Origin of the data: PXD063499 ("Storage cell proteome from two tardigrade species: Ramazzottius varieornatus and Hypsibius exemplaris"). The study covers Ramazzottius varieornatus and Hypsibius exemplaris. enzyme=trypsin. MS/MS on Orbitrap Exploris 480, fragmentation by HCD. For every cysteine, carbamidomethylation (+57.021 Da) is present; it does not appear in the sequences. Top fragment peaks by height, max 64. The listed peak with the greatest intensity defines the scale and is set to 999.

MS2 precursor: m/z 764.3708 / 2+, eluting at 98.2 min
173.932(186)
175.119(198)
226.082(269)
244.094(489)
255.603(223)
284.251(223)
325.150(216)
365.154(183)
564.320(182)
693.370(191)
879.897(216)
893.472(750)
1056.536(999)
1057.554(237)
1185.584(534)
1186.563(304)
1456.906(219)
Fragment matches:
175.12 → y1 +R
564.32 → y4 +IFE
693.37 → y5 +E
893.47 → y7 +SI
1056.54 → y8 +Y
1185.58 → y9 +E
244.09 → b2 +EN
226.08 → b2-H2O
325.15 → b3-H2O
Peptide matches:
#1 ENVEYSIEIFER (99%)
Chemical formula: C68H102N16O24
Monoisotopic mass: 1526.7253 Da
Mass error: +1.2 ppm
Bonds covered: 7 of 11
Protein match: Dolichyl-diphosphooligosaccharide--protein glycosyltransferase 48 kDa subunit (BV898_18865, A0A9X6NKF9)
Residues the ladder does not order: E1-N2, S6-I7, I9-E11